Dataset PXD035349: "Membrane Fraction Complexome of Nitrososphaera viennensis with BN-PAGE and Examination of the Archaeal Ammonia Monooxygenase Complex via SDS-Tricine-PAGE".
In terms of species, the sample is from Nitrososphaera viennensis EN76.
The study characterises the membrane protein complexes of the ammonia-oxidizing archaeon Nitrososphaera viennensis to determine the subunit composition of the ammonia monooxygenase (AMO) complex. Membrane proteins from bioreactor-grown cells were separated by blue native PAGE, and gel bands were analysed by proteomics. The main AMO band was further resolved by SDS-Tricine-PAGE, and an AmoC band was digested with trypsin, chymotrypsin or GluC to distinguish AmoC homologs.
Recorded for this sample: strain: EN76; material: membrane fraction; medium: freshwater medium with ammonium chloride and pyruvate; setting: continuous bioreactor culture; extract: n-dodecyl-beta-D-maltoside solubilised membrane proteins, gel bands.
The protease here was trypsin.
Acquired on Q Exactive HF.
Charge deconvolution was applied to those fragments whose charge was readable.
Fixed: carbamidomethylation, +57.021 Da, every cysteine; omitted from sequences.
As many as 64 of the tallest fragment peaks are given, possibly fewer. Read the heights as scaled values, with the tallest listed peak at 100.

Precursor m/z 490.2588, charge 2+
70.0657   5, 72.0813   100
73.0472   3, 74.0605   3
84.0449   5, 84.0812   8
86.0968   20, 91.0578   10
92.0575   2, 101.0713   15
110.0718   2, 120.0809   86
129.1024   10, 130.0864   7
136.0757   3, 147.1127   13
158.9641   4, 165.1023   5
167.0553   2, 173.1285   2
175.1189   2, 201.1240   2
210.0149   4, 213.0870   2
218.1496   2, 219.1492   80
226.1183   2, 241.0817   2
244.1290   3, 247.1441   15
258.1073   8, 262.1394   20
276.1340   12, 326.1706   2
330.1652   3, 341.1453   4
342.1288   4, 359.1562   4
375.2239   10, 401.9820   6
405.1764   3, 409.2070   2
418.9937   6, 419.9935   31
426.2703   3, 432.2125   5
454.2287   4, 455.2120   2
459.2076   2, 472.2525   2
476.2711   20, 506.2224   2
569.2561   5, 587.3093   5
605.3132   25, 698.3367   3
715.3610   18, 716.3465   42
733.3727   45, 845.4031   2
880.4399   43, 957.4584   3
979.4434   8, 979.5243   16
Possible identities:
1. VFQETLDK - 99%
Theoretical neutral mass: 978.5022 Da | Matched intensity: 81% | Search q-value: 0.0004 | Source protein: Thioredoxin domain-containing protein (NVIE_010760, A0A060HIE3) | Neutral mass: 978.503 Da | Residues the ladder does not order: none
What each peak is:
y_1 147.11
y_2 262.14
y_3 375.22
y_4 476.27
y_5 605.31
y_6 733.37
y_7 880.44
b_2 247.14
y_1-H2O 129.10
y_1-NH3 130.09
y_2-H2O 244.13
y_5-H2O 587.31
y_6-H2O 715.36
y_6-NH3 716.35
y_7-NH3^2 432.21
a_2 219.15
internal QE 258.11
internal FQ 276.13
internal TLD 330.17
internal QET-H2O 341.15
internal QET 359.16
internal FQE 405.18
internal ETLD 459.21
internal FQET 506.22
V immonium 72.08
T immonium 74.06
E-H2O immonium 84.04
K-NH3 immonium 84.08
L/I immonium 86.10
Q immonium 101.07
F immonium 120.08